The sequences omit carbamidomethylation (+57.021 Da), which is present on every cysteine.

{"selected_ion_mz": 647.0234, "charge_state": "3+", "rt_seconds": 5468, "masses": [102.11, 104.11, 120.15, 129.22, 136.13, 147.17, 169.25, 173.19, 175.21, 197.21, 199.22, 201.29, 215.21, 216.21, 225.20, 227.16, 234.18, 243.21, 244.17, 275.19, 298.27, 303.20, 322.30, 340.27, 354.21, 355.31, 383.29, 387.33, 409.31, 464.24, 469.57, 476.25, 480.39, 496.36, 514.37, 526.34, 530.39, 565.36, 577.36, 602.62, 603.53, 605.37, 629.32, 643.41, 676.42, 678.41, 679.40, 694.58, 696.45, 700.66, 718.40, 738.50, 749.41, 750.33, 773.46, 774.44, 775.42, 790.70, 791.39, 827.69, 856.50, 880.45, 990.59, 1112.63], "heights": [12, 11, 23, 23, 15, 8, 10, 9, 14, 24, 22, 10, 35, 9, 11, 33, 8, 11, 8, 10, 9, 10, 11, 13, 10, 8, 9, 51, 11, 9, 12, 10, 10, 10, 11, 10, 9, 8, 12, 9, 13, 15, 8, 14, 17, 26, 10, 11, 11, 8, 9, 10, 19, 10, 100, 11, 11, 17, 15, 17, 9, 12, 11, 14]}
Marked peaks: 104.11: Imm-M, 175.21: y1+, 199.22: a2+, 227.16: b2+, 298.27: b3+, 303.20: y5++, 387.33: y7++, 409.31: b4-H2O+, 476.25: y4+, 496.36: b5-H2O+, 514.37: b5+, 605.37: y5+, 676.42: y6+, 696.45: b7-H2O+, 773.46: y7+, 774.44: y7+ 13C, 1112.63: y10+
Candidates: {"IIAESISLPEIPAEVMAR": "99%"}
Calculated mass: 1938.0496 Da
Cleavages seen: 9 of 17
Order not fixed by the main ion series: E4-S5, I6-L8, P9-I11, V15-A17

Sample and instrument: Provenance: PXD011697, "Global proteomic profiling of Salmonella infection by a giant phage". Recorded for this sample: organism: Salmonella enterica serovar Typhimurium; material: cells; medium: M9CA medium with glucose. Digestion: trypsin. Spectra from Orbitrap Fusion Lumos. Fragment m/z values are accurate only to about 0.5.